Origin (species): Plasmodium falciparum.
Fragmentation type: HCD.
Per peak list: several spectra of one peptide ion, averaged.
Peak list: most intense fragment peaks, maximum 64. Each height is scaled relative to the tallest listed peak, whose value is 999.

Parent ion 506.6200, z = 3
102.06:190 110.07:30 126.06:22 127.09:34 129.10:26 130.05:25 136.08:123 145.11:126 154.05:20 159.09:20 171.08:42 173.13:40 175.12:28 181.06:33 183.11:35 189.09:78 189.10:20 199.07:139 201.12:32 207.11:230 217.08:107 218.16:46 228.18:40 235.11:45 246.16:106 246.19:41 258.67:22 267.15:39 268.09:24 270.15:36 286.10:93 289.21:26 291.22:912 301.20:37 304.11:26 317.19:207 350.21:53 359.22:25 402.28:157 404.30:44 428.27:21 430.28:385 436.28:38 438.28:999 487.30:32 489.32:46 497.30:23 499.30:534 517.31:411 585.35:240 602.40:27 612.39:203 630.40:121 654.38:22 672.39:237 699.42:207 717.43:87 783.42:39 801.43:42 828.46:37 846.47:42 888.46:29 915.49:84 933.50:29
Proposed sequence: [+144.1021]-TALSLSESFFK[+144.1021] (prob. 0.99)
Mods: an iTRAQ 4-plex tag on the N-terminus and an iTRAQ 4-plex tag on K11 | Elemental formula: C65[13C]6H112N14[15N]2O20 | Calculated mass: 1516.8381 Da | Matched intensity: 87% | Bond coverage: 10 of 10 | Residues the ladder does not order: none
Ion assignments:
102.06 190 Imm-E
110.07 30 ?
126.06 22 ?
127.09 34 ?
129.10 26 ?
130.05 25 ?
136.08 123 ?
145.11 126 intact tag
154.05 20 ?
159.09 20 ?
171.08 42 ?
173.13 40 int(LS-CO)
175.12 28 ?
181.06 33 ?
183.11 35 int(LS-H2O)
189.09 78 int(SE-CO)
189.10 20 ?
199.07 139 int(SE-H2O)
201.12 32 int(LS)
207.11 230 int(SF-CO)
217.08 107 int(SE)
218.16 46 a_1
228.18 40 ?
235.11 45 int(SF)
246.16 106 b_1
246.19 41 ?
258.67 22 ?
267.15 39 ?
268.09 24 ?
270.15 36 ?
286.10 93 int(SES-H2O)
289.21 26 ?
291.22 912 y_1
301.20 37 ?
304.11 26 int(SES)
317.19 207 b_2
350.21 53 ?
359.22 25 ?
402.28 157 a_3
404.30 44 ?
428.27 21 ?
430.28 385 b_3
436.28 38 ?
438.28 999 y_2
487.30 32 ?
489.32 46 a_4
497.30 23 ?
499.30 534 b_4-H2O
517.31 411 b_4
585.35 240 y_3
602.40 27 a_5
612.39 203 b_5-H2O
630.40 121 b_5
654.38 22 y_4-H2O
672.39 237 y_4
699.42 207 b_6-H2O
717.43 87 b_6
783.42 39 y_5-H2O
801.43 42 y_5
828.46 37 b_7-H2O
846.47 42 b_7
888.46 29 y_6
915.49 84 b_8-H2O
933.50 29 b_8